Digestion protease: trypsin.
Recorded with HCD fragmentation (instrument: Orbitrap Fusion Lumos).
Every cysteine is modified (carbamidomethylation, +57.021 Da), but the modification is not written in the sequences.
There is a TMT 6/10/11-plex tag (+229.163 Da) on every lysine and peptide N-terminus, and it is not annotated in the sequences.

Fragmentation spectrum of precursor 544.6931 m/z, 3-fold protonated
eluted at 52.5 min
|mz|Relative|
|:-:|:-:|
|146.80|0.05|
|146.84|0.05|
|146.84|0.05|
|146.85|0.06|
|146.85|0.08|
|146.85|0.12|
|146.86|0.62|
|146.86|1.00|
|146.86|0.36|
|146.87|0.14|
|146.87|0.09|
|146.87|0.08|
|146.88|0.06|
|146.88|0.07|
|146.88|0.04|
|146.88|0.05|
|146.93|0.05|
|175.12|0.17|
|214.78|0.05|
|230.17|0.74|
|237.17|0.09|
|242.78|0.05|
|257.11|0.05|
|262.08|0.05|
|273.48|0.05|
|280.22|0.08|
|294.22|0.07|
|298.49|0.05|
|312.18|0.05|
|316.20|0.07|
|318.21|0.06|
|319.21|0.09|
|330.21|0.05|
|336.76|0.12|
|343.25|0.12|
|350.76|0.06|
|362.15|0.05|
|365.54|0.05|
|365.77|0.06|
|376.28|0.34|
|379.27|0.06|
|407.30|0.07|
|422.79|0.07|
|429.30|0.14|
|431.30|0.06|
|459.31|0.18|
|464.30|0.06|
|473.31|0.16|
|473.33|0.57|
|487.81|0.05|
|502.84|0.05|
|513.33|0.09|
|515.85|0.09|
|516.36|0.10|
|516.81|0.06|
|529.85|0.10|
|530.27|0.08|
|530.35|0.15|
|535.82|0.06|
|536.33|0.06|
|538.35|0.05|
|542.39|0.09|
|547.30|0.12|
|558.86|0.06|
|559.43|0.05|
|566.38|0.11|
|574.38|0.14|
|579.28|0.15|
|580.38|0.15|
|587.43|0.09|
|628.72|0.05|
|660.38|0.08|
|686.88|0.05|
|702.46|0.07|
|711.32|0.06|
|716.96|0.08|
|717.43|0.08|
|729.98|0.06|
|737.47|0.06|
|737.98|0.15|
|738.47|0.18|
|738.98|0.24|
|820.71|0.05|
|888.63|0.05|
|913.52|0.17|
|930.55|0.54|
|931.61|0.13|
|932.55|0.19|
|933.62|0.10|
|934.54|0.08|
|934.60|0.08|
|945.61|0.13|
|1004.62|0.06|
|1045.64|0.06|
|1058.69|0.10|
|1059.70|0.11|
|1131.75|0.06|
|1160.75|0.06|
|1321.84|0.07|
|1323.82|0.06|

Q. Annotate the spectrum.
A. 376.28 y1, 473.33 y2, 237.17 y2++, 574.38 y3, 1045.64 y8, 587.43 b1, 294.22 b1++, 350.76 b2++, 379.27 b3++, 422.79 b4++, 945.61 b5, 473.31 b5++, 1058.69 b6, 529.85 b6++, 580.38 b7++, 464.30 b5-H2O++, 559.43 a1, 230.17 intact tag, 1059.70 b6 13C

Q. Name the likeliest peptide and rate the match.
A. KLGSTLTPK (confidence 99%)